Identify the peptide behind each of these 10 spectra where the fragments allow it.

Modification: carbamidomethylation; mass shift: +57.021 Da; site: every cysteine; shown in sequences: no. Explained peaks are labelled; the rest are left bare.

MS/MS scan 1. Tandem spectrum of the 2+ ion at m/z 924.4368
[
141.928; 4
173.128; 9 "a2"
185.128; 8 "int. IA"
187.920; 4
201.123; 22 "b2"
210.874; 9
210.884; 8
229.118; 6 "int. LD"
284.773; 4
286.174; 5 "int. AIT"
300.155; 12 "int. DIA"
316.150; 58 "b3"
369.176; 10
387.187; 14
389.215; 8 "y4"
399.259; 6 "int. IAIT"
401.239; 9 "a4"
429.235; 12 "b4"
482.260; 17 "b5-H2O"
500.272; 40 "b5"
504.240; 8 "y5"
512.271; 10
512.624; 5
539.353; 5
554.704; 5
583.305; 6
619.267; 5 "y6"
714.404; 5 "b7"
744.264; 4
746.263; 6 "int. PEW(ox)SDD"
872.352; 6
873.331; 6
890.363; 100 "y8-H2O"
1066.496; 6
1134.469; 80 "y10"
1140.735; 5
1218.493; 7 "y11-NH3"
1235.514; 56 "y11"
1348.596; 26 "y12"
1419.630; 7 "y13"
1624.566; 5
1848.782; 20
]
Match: SLDIAITPEW(ox)SDDGNAK
Confidence: low, 60%
Other possibilities: SLDIAITP(ox)EWSDDGNAK - very low, 10%; other - very low, 30%

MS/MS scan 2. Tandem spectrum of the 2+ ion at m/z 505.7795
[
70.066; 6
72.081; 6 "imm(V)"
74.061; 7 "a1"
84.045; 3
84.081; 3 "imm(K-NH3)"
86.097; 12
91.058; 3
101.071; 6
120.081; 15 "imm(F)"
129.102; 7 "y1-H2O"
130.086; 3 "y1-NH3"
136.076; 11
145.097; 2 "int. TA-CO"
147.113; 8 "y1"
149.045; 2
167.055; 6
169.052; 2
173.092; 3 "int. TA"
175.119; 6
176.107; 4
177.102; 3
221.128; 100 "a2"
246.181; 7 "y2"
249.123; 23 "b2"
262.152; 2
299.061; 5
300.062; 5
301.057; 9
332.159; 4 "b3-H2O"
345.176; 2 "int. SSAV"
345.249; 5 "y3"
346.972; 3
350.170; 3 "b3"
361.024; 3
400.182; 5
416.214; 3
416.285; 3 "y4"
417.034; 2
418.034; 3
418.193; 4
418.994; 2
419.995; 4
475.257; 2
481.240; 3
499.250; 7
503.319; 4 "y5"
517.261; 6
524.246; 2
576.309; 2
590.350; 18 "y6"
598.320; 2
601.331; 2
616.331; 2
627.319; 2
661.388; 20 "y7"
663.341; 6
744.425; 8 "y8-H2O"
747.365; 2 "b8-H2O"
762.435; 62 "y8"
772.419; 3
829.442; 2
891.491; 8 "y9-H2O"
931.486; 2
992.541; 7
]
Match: TFTASSAVVK
Confidence: high, 99%
Other possibilities: nothing close

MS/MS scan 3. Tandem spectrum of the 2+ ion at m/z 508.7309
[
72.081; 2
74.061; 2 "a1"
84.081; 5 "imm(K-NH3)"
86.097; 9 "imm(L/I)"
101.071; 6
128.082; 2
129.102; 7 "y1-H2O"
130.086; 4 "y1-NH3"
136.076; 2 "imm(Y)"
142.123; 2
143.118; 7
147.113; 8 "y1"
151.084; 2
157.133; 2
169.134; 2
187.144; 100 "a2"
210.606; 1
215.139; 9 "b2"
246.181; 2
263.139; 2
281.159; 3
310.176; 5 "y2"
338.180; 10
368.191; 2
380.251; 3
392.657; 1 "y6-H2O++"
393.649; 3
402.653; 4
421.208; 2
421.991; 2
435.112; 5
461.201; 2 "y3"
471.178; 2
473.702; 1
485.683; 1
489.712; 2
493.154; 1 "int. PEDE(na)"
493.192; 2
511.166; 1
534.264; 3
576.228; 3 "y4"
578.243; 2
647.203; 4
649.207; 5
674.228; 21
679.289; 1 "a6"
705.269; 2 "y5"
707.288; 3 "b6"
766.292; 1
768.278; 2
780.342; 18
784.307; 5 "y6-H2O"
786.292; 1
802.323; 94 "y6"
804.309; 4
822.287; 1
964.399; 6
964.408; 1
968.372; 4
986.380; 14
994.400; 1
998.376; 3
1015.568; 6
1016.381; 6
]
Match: TIPEDEYK, carrying a sodium ion in place of a proton (+21.982 Da) at an undetermined site
Confidence: fairly high, 90%
Other possibilities: nothing close

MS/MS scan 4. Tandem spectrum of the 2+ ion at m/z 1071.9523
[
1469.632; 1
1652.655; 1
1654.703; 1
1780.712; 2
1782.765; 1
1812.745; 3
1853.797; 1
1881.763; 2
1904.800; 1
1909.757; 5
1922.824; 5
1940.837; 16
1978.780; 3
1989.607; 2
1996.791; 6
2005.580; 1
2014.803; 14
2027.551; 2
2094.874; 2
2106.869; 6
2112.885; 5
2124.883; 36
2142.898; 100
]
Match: unidentified

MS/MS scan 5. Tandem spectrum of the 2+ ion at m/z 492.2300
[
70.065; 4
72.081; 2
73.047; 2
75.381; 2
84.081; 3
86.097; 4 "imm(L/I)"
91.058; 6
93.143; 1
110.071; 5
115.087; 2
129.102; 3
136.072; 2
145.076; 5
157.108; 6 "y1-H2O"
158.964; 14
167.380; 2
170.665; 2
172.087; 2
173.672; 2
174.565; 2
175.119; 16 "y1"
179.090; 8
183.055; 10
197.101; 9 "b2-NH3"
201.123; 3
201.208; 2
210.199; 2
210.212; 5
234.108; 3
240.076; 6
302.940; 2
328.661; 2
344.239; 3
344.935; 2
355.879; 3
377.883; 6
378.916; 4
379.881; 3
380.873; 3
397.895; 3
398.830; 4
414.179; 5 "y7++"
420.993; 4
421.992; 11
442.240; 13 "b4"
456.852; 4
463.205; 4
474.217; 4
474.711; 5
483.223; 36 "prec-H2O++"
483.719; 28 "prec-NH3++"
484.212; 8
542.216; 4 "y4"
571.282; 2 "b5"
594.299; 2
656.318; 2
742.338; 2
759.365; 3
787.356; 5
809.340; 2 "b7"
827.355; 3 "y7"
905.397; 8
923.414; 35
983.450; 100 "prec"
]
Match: RGLDESER and a sodium ion in place of a proton (+21.982 Da), position not fixed by the fragments
Confidence: fairly high, 90%
Other possibilities: nothing close

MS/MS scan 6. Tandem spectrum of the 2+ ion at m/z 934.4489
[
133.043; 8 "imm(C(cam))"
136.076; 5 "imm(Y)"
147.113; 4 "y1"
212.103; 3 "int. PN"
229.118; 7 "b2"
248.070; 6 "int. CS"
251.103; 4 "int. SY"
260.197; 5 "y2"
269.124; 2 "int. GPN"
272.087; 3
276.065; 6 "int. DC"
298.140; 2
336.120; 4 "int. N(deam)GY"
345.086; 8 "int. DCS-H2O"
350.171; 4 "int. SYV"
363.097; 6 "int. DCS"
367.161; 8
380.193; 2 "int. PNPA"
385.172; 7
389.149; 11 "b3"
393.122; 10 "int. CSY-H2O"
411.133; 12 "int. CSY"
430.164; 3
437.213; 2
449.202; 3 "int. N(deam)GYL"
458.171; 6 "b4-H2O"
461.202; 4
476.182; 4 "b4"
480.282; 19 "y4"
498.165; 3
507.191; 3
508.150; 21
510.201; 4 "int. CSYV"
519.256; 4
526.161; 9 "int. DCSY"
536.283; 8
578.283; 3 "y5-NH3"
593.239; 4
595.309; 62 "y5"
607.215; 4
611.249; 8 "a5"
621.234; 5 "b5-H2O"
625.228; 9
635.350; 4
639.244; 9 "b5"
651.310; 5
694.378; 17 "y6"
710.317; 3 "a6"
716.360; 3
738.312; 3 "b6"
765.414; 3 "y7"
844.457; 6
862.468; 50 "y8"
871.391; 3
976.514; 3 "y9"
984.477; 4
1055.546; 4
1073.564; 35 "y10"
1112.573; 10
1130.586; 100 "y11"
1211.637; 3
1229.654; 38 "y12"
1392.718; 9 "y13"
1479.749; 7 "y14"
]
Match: IDCSYVGPNPAVN(deam)GYLK
Confidence: high, 99%
Other possibilities: nothing close

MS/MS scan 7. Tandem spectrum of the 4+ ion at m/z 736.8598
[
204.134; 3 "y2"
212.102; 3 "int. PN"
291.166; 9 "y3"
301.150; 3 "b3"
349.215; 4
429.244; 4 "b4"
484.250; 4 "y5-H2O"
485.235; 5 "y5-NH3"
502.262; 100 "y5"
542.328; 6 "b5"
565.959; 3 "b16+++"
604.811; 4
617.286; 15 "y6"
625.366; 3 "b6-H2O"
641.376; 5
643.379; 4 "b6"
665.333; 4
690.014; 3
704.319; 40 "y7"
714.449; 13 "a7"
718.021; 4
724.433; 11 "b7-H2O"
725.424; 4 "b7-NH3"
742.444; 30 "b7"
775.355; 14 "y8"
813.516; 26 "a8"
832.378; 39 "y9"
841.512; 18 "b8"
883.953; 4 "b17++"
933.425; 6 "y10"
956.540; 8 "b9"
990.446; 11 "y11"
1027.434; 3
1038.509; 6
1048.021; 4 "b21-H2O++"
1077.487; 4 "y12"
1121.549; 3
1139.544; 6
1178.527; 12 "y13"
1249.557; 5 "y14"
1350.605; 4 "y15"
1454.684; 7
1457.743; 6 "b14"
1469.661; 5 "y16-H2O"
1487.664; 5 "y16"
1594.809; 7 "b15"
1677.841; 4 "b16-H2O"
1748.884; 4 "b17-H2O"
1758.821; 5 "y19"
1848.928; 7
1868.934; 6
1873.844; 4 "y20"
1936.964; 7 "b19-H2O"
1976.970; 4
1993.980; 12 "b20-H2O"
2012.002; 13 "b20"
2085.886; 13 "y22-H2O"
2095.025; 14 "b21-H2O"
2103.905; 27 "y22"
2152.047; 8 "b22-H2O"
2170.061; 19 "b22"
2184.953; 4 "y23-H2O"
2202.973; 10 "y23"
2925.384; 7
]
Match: KGDKLTVVN(deam)DDSAIHTATSGTGASDPNSGK
Confidence: high, 99%
Other possibilities: nothing close

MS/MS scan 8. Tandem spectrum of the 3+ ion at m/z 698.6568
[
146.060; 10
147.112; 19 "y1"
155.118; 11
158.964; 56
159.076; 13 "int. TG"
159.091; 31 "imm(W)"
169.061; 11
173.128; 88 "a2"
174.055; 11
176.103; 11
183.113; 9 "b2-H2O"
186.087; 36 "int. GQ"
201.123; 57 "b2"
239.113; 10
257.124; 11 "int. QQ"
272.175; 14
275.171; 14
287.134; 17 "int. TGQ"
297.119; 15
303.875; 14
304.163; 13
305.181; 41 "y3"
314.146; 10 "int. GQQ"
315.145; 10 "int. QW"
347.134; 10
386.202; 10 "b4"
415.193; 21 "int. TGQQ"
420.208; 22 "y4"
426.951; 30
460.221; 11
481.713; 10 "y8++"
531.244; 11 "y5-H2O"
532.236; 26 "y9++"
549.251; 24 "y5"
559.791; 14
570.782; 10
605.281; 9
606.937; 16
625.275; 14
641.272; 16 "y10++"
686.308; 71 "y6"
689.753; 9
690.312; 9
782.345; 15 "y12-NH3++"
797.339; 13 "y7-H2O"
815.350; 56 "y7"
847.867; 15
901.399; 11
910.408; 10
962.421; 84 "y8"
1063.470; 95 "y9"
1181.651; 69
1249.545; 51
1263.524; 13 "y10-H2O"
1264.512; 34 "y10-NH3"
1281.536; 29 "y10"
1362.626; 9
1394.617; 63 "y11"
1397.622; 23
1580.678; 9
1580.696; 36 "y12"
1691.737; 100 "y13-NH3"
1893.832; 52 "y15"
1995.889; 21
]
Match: VTGQQWLW(diox)TFEHEDGTK
Confidence: fairly high, 85%
Other possibilities: other - very low, 15%

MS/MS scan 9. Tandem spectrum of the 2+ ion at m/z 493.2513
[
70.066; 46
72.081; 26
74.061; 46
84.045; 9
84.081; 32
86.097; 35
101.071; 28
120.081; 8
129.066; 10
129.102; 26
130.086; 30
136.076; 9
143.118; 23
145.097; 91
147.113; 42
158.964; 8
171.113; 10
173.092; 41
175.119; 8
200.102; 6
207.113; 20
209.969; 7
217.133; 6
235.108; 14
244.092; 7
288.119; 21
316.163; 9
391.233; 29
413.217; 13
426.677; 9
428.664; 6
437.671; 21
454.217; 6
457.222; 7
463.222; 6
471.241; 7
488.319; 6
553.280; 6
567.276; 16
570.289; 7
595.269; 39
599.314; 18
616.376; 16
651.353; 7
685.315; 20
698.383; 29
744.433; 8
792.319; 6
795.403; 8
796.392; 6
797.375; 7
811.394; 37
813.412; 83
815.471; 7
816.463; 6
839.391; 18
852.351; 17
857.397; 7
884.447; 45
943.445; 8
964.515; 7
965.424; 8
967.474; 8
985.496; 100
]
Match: unassigned

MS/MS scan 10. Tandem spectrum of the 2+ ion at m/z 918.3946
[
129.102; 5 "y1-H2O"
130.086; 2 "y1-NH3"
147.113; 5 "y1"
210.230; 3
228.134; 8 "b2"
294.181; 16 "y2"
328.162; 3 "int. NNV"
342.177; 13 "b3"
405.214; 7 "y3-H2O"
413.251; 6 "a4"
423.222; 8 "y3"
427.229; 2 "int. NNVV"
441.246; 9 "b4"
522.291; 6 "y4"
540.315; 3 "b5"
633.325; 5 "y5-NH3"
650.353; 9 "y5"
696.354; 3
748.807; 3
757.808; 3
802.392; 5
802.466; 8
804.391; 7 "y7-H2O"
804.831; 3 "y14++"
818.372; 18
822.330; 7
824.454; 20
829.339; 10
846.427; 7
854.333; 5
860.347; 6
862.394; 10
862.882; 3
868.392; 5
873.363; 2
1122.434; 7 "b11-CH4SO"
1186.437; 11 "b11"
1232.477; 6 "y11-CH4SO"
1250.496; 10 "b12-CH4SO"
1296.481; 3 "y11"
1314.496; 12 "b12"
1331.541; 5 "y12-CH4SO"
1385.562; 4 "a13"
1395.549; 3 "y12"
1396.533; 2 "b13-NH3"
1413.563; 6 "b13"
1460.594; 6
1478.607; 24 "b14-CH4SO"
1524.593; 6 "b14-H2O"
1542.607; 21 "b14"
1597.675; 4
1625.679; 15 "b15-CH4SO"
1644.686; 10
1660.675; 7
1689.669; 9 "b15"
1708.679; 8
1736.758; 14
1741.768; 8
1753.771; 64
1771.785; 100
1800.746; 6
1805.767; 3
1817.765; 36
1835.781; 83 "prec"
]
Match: INNVVSM(ox)SDGDQVEFK + a calcium ion in place of two protons (+37.947 Da) (site open)
Confidence: fairly high, 90%
Other possibilities: nothing close

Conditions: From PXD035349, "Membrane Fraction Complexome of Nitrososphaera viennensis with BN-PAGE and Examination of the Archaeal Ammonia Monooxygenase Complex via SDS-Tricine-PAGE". The sample material stems from Nitrososphaera viennensis EN76. Digested with trypsin. Note that the instrument was Q Exactive HF. Fragment peaks have been charge-reduced to 1+ wherever their charge could be determined.